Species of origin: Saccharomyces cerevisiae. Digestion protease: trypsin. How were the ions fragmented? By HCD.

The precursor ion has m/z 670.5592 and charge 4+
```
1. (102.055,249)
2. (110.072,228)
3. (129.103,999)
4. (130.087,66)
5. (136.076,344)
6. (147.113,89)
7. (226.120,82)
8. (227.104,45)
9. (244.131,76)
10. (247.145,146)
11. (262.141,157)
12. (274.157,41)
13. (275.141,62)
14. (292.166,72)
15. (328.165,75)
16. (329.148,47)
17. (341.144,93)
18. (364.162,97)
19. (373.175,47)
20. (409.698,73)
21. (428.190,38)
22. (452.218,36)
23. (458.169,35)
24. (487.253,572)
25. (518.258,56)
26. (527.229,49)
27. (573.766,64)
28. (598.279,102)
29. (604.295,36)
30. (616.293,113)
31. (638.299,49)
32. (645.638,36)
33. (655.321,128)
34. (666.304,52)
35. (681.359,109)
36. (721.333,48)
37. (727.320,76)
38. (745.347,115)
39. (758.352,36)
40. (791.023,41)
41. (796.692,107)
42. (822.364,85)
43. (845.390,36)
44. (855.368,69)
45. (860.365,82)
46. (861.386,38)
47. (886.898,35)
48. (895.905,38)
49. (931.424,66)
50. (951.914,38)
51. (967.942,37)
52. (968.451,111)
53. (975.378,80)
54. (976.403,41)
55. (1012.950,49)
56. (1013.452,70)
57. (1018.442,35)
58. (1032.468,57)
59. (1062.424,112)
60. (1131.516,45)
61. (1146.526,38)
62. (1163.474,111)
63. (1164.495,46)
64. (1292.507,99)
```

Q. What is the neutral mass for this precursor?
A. Result 2678.208 Da; calc: (m/z − 1.00728) × 4.

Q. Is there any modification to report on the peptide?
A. Negative.

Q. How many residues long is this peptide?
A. A total of 22 residues.

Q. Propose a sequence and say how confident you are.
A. KYPEHYAEQLKETSDDEEPQDK (0.99)

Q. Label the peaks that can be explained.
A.
- 129.103: y1-H2O
- 487.253: y4
- 136.076: imm. Y
- 102.055: imm. E
- 110.072: imm. H
- 262.141: y2
- 655.321: b5
- 745.347: y6
- 616.293: y5
- 1062.424: y9
- 1163.474: y10
- 796.692: y20 3+
- 598.279: y5-H2O
- 1292.507: y11
- 364.162: y6-H2O 2+
- 341.144: internal PQD
- 147.113: y1
- 822.364: y14-H2O 2+
- 226.120: internal PQ
- 860.365: y7
- 727.320: y6-H2O
- 244.131: y4 2+
- 328.165: b5 2+
- 409.698: b6 2+
- 292.166: b2
- 1013.452: y17 2+ isotope
- 931.424: y16 2+
- 130.087: y1-NH3
- 573.766: b9 2+
- 275.141: b2-NH3
- 1032.468: b17 2+
- 518.258: b4
- 666.304: precursor-NH3 4+
- 527.229: internal YPEH
- 1012.950: y17 2+
- 638.299: b5-NH3
- 721.333: y18 3+
- 373.175: y6 2+
- 329.148: internal AEQ
- 227.104: internal PE
- 274.157: b2-H2O
- 895.905: y15 2+
- 1146.526: b9
- 967.942: b16 2+
- 758.352: y13-H2O 2+
- 645.638: b16 3+
- 886.898: y15-H2O 2+